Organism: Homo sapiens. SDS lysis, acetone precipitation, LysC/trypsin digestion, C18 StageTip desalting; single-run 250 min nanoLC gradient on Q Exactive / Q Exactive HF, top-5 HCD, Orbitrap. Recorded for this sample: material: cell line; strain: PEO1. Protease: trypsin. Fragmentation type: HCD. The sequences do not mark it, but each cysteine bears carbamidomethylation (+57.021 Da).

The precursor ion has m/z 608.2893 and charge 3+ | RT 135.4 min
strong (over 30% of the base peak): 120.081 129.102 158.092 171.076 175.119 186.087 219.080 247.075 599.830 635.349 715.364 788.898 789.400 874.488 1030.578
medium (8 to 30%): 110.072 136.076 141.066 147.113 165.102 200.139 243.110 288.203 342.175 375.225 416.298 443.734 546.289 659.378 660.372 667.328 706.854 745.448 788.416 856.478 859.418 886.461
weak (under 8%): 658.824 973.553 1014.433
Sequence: DMFCAGRVPEEDLKR
Estimated probability: 99%
Modifications: only the fixed ones; Monoisotopic mass: 1821.8502 Da; Organism: Homo sapiens; Observed mass: 1821.846 Da; Order not shown by the fragments: D1-M2, G6-V8, P9-E10, E11-D12, L13-K14
Marked peaks:
immonium F 120.081
y1-NH3 158.092
y1 175.119
y3-NH3²⁺ 200.139
a2 219.080
b2 247.075
y3 416.298
y7²⁺ 443.734
y10²⁺ 599.830
y11²⁺ 635.349
y5 660.372
y12-NH3²⁺ 706.854
y12²⁺ 715.364
y13²⁺ 788.898
y13²⁺ M+1 789.400
y7 886.461